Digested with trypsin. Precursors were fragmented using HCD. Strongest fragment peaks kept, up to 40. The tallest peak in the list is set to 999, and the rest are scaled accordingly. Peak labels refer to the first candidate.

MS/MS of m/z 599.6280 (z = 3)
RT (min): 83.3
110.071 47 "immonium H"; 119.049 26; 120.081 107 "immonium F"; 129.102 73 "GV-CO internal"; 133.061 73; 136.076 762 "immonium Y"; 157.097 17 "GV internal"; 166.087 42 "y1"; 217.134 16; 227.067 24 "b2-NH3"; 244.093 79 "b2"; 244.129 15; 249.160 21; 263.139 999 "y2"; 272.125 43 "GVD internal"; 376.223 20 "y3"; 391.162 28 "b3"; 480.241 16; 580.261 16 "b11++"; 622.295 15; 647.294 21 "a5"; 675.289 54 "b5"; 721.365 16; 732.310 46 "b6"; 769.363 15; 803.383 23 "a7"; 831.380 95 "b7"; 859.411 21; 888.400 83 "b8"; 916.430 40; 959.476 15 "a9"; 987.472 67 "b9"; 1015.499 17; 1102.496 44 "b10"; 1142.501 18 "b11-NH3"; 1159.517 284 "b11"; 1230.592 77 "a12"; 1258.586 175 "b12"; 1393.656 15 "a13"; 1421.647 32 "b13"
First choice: DQFFHGVGVDGVYLPF
Certainty: 0.99
Theoretical neutral mass: 1795.8570 Da
Precursor mass error: +2.9 ppm
Explained intensity: 92%
Bond coverage: 13 of 15
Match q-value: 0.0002
Residues whose order the peaks leave open: D1-Q2, F4-H5